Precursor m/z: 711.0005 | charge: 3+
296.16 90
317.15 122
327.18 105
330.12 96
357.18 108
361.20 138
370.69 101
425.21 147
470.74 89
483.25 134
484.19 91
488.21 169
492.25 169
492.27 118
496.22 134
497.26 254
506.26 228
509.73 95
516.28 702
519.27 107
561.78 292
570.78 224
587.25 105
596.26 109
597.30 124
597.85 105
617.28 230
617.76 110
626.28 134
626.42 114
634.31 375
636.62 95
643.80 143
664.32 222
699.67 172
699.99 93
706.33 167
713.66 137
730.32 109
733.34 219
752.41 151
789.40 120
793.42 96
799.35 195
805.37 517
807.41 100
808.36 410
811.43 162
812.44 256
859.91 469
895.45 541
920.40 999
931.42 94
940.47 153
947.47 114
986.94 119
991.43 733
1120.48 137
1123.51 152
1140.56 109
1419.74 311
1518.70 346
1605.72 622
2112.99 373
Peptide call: KQTGTPPTEAEADGNWSWR
How sure: very high
Also possible: none close
Modifications: none; Monoisotopic mass: 2129.9766 Da; Mass error: +1.4 ppm; Matched intensity: 49%; Backbone bonds with an ion: 9 of 18; Source protein: Polar localization protein TipN (tipN, A0A0H3C899); Residues: 733-751; Order taken from the database: K1-T5, P6-T8, G14-N15, W16-S17, W18-R19
Annotation:
920.40  y7
991.43  y8
516.28  b5
805.37  y6
808.36  y14++
634.31  y4
561.78  b11-H2O++
497.26  b10-H2O++
617.28  y4-NH3
506.26  b10++
570.78  b11++
799.35  y14-H2O++
811.43  b8
940.47  b9
1123.51  b11-NH3
361.20  y2
1120.48  y9
496.22  y8++
597.30  b12-H2O++
596.26  y10++
1140.56  b11
587.25  y10-H2O++
793.42  b8-H2O
296.16  int(TPP)
470.74  b9++

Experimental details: The sample material stems from Caulobacter vibrioides NA1000. Sample details: strain: NA1000; material: whole cells. Cleavage enzyme: trypsin. Analysis was carried out on timsTOF Pro.